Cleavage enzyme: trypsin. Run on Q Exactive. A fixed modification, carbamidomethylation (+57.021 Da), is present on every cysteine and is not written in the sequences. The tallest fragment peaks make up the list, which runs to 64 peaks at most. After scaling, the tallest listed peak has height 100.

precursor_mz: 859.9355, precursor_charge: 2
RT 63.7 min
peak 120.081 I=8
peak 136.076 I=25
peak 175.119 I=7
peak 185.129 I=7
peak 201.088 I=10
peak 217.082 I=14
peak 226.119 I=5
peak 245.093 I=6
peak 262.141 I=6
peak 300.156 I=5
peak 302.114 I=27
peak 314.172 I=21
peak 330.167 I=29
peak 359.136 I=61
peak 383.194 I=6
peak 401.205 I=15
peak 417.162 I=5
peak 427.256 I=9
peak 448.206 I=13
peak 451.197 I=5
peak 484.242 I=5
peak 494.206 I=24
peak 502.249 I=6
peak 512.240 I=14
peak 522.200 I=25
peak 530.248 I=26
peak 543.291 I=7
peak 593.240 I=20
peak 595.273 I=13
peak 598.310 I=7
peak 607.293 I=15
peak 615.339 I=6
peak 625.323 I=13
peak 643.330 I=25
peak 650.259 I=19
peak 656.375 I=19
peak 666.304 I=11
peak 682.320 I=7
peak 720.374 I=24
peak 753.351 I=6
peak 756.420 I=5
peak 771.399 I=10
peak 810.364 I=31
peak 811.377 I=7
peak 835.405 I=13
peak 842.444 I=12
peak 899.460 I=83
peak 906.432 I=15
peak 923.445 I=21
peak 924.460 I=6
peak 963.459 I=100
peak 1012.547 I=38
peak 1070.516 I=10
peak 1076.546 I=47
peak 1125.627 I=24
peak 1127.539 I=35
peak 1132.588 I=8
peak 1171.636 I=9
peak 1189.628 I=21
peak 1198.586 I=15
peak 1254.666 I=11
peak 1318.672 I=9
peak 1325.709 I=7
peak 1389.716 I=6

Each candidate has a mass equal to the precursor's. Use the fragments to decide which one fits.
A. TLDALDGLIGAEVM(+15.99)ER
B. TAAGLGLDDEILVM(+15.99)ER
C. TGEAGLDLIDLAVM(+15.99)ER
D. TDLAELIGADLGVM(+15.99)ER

Answer: D
Matched b and y ions per candidate: 6 for A, 2 for B, 2 for C and 17 for D.

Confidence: very high
Identified fragments: y1 = 175.119 | b2 = 217.082 | internal-DLA = 300.156 | internal-LAE = 314.172 | b3 = 330.167 | b4-H2O = 383.194 | b4 = 401.205 | internal-LAEL = 427.256 | y3 = 451.197 | a5 = 502.249 | b5-H2O = 512.240 | b5 = 530.248 | y5-CH4SO = 543.291 | y5 = 607.293 | a6 = 615.339 | b6-H2O = 625.323 | b6 = 643.330 | y6-CH4SO = 656.375 | y6 = 720.374 | b7 = 756.420 | y7-CH4SO = 771.399 | y7 = 835.405 | y8-CH4SO = 842.444 | y9-CH4SO = 899.460 | y8 = 906.432 | y9 = 963.459 | y10-CH4SO = 1012.547 | y10 = 1076.546 | y11-CH4SO = 1125.627 | y11-H2O = 1171.636 | y11 = 1189.628 | y12-CH4SO = 1254.666 | y12 = 1318.672 | y13-CH4SO = 1325.709 | y13 = 1389.716